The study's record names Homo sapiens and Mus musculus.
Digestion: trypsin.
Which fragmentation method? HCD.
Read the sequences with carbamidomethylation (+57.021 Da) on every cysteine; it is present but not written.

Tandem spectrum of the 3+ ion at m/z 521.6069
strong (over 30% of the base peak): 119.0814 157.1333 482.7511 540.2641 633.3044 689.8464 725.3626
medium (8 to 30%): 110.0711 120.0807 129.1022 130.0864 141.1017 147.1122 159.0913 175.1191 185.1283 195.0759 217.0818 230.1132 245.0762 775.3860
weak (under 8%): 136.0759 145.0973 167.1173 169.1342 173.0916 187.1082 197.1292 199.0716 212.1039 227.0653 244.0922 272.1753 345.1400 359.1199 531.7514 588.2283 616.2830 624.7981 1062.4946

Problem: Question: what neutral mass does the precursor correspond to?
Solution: The m/z less the proton mass (1.00728), all multiplied by 3, is 1561.799 Da.

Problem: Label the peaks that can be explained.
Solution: 175.12 -> y1, 482.75 -> y8²⁺, 540.26 -> y9²⁺, 633.30 -> y10²⁺, 689.85 -> y11²⁺, 725.36 -> y12²⁺, 185.13 -> b2, 775.39 -> y6-NH3, 1062.49 -> y9-NH3, 531.75 -> y9-NH3²⁺, 167.12 -> b2-H2O, 157.13 -> a2, 145.10 -> internal TA-CO, 173.09 -> internal TA, 199.07 -> internal DT-H2O, 212.10 -> internal TAG-H2O, 217.08 -> internal DT, 230.11 -> internal TAG, 345.14 -> internal DTAG, 120.08 -> F immonium, 159.09 -> W immonium

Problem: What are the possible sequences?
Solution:
  LAIWDTAGQERFR - 0.99

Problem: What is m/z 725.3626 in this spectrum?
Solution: The identity of the m/z 725.3626 peak is y12²⁺: the last 12 residues (AIWDTAGQERFR), charge 2+.

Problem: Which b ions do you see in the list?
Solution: b2.